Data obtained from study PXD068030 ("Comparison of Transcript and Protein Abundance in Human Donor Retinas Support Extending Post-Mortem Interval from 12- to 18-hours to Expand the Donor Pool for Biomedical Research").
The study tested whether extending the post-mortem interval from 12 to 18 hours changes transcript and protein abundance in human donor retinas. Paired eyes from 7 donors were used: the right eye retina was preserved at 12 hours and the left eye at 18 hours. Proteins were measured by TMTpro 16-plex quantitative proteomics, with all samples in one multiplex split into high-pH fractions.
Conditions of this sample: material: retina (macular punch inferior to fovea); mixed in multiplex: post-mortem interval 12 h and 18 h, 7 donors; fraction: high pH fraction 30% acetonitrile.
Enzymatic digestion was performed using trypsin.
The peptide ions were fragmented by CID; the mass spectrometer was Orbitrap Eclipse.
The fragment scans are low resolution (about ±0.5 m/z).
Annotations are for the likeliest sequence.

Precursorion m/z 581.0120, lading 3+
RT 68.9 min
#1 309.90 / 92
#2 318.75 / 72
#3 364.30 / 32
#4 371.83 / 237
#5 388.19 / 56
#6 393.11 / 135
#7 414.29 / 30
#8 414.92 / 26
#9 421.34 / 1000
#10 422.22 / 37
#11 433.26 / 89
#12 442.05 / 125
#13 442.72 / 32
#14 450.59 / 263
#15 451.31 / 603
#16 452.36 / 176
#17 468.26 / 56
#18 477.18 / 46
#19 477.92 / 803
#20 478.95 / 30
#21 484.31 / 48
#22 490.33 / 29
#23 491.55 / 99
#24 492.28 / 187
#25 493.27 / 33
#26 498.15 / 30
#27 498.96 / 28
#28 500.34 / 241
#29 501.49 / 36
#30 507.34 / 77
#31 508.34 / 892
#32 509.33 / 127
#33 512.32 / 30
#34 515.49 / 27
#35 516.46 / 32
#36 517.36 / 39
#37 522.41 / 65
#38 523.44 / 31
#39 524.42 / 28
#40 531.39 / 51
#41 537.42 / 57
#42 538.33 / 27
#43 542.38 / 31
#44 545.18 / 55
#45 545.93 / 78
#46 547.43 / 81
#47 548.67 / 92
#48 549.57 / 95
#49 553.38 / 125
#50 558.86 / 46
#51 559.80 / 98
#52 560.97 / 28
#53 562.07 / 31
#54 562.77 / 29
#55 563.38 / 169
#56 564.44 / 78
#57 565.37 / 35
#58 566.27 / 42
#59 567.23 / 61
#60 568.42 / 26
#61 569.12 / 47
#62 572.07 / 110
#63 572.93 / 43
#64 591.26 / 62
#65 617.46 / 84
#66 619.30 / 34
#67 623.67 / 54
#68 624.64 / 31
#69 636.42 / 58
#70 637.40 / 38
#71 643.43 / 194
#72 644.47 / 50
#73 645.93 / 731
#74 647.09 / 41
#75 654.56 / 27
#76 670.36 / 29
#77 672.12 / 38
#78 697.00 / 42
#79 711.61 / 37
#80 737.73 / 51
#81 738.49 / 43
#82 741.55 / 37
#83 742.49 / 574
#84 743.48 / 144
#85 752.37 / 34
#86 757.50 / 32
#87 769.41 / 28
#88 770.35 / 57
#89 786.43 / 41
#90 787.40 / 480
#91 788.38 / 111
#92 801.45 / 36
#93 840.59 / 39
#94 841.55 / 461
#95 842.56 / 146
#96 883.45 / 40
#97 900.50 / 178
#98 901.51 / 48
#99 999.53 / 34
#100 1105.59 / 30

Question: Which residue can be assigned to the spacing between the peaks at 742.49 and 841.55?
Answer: The residue matching the gap of 99.06 is valine (V), residue mass 99.07.

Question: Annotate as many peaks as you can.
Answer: {"421.34": "b(6)++", "508.34": "y(2)", "477.92": "b(7)++", "645.93": "b(10)++", "451.31": "y(1)", "742.49": "b(5)", "787.40": "y(4)", "841.55": "b(6)", "450.59": "y(5)++", "500.34": "y(6)++", "371.83": "b(5)++", "643.43": "b(4)", "900.50": "y(5)", "452.36": "y(1) isotope", "842.56": "b(6) isotope", "743.48": "b(5) isotope", "509.33": "y(2) isotope", "553.38": "b(8)++", "788.38": "y(4) isotope", "433.26": "b(2)", "617.46": "b(9)++", "636.42": "y(3)", "644.47": "b(4) isotope", "901.51": "y(5) isotope", "999.53": "y(6)", "1105.59": "b(8)", "512.32": "b(3)-H2O", "769.41": "y(4)-H2O"}

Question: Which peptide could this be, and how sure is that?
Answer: (tmtpro)-GAPLVVIC(triox)QGK(tmtpro), probability 0.90

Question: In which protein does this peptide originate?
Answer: Dihydropyrimidinase-related protein 3 (DPYSL3, Q14195), residues 441 to 451.

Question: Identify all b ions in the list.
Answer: b2, b4, b5, b6, b7, b8, b9 and b10.